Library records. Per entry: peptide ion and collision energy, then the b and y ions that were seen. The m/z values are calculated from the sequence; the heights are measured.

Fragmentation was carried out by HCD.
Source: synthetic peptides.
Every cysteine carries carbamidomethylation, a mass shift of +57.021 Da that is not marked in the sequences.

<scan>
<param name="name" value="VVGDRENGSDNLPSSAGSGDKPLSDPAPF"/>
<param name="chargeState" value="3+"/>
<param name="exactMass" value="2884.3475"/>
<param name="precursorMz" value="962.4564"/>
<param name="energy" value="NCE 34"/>
<mass_to_charge>166.086 199.144 263.139 334.176 431.229 515.233 572.255 628.797 656.336 770.379 843.425 914.433 1029.460 1086.547 1115.517 1143.503 1228.070 1230.600 1256.587 1287.622 1312.115 1353.639 1358.659 1440.671 1598.740 1629.776 1914.842</mass_to_charge>
<ab>1.1 3.1 100.0 1.8 3.1 1.8 4.2 4.5 2.5 2.5 2.9 1.5 17.5 1.3 1.6 17.1 8.1 2.7 31.6 2.9 3.8 2.2 1.9 2.4 2.9 2.7 3.6</ab>
<ion>"y1" "b2" "y2" "y3" "y4" "b10²⁺" "b11²⁺" "b12²⁺" "b6" "b7" "y8" "b9" "b10" "y10" "y23²⁺" "b11" "b25²⁺" "y12" "b12" "y13" "b27²⁺" "b13" "y14" "b14" "b16" "y17" "b20"</ion>
</scan>

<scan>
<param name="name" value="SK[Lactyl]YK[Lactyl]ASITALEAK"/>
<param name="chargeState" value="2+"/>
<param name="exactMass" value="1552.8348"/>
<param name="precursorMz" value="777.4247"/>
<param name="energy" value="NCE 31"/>
<mass_to_charge>147.113 218.150 288.155 347.193 405.206 451.219 460.277 461.748 512.271 531.314 547.790 552.319 632.361 633.851 651.335 668.853 704.372 722.372 733.909 745.445 809.404 832.477 903.515 922.488 1023.536 1094.573 1103.631 1266.694 1336.699</mass_to_charge>
<ab>5.8 16.2 100.0 11.7 0.4 40.3 10.4 0.6 0.6 13.8 0.3 1.6 22.9 6.2 8.8 0.2 1.7 4.1 2.1 8.8 0.7 36.5 60.5 0.9 0.2 0.3 31.6 42.2 0.1</ab>
<ion>"y1" "y2" "b2" "y3" "b6²⁺" "b3" "y4" "b7²⁺" "b8²⁺" "y5" "b9²⁺" "y10²⁺" "y6" "y11²⁺" "b4" "b11²⁺" "b12²⁺" "b5" "y12²⁺" "y7" "b6" "y8" "y9" "b7" "b8" "b9" "y10" "y11" "b11"</ion>
</scan>

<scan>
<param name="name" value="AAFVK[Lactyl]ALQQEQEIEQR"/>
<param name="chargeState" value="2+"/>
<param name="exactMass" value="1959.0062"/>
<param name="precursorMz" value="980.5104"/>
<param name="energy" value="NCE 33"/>
<mass_to_charge>143.081 175.119 290.150 303.178 389.218 432.220 545.304 589.334 660.372 674.347 773.456 802.405 901.514 931.448 1029.573 1059.506 1187.565 1300.649 1371.686 1571.802 1670.871</mass_to_charge>
<ab>4.0 19.3 55.0 30.8 19.1 31.8 18.9 21.0 18.8 11.5 10.6 22.9 2.2 30.8 2.3 50.1 60.7 76.0 100.0 47.7 6.4</ab>
<ion>"b2" "y1" "b3" "y2" "b4" "y3" "y4" "b5" "b6" "y5" "b7" "y6" "b8" "y7" "b9" "y8" "y9" "y10" "y11" "y12" "y13"</ion>
</scan>

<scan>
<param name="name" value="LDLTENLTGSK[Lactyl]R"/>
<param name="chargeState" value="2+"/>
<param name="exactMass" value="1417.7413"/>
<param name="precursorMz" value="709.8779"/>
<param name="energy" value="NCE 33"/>
<mass_to_charge>175.119 229.118 342.202 375.235 443.250 462.267 519.289 572.293 620.336 686.336 733.420 799.420 847.463 976.506 1077.553 1190.638 1305.664</mass_to_charge>
<ab>32.7 39.0 11.2 5.9 8.6 9.4 54.9 2.9 100.0 5.2 42.3 3.2 89.4 72.3 74.4 17.2 13.7</ab>
<ion>"y1" "b2" "b3" "y2" "b4" "y3" "y4" "b5" "y5" "b6" "y6" "b7" "y7" "y8" "y9" "y10" "y11"</ion>
</scan>

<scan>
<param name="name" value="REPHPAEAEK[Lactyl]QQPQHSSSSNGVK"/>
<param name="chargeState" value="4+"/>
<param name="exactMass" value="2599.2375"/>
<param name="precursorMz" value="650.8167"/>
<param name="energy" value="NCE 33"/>
<mass_to_charge>147.113 260.635 286.151 303.203 309.161 344.680 409.201 444.720 491.908 509.241 520.263 609.299 628.305 673.328 737.358</mass_to_charge>
<ab>24.5 13.2 16.4 18.2 7.5 19.2 19.9 10.4 3.7 17.4 100.0 8.1 5.0 14.9 13.4</ab>
<ion>"y1" "b4²⁺" "b2" "y3" "b5²⁺" "b6²⁺" "b7²⁺" "b8²⁺" "b12³⁺" "b9²⁺" "b4" "b10²⁺" "y12²⁺" "b11²⁺" "b12²⁺"</ion>
</scan>

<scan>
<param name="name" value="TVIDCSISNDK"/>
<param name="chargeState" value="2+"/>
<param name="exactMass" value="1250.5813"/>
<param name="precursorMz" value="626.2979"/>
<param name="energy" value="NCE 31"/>
<mass_to_charge>147.113 201.123 262.140 376.183 412.184 463.215 526.240 576.299 663.331 789.381 823.361 876.413 938.388 1051.472</mass_to_charge>
<ab>5.7 100.0 1.8 3.6 0.5 3.5 3.9 0.8 1.8 0.3 1.7 0.1 4.3 4.1</ab>
<ion>"y1" "b2" "y2" "y3" "y7²⁺" "y4" "y9²⁺" "y5" "y6" "b7" "y7" "b8" "y8" "y9"</ion>
</scan>

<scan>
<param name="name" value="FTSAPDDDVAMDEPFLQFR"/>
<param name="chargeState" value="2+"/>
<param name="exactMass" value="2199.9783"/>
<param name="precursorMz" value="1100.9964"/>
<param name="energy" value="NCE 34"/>
<mass_to_charge>175.119 249.123 322.187 336.155 450.246 563.330 710.398 807.451 936.494 1051.521 1182.561 1253.598 1352.667 1467.694 1582.721 1697.748 1794.800</mass_to_charge>
<ab>36.0 18.9 14.5 5.9 15.5 11.9 7.4 100.0 86.7 37.4 47.2 80.0 31.6 28.1 16.6 11.0 30.5</ab>
<ion>"y1" "b2" "y2" "b3" "y3" "y4" "y5" "y6" "y7" "y8" "y9" "y10" "y11" "y12" "y13" "y14" "y15"</ion>
</scan>

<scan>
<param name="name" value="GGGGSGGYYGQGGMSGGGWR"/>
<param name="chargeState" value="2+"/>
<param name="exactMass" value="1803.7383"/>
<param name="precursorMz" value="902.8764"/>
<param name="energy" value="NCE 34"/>
<mass_to_charge>172.072 175.119 229.093 316.125 361.198 373.147 418.220 430.168 475.241 532.263 593.231 619.295 750.335 756.295 807.357 864.378 992.437 1049.458 1212.521 1375.585 1432.606 1489.628 1576.660 1630.634</mass_to_charge>
<ab>2.3 19.8 4.6 5.8 2.9 2.7 3.9 2.4 4.4 12.5 5.2 20.5 5.5 2.7 16.5 66.1 20.6 100.0 71.5 12.9 12.4 11.8 3.3 2.2</ab>
<ion>"b3" "y1" "b4" "b5" "y2" "b6" "y3" "b7" "y4" "y5" "b8" "y6" "y7" "b9" "y8" "y9" "y10" "y11" "y12" "y13" "y14" "y15" "y16" "b19"</ion>
</scan>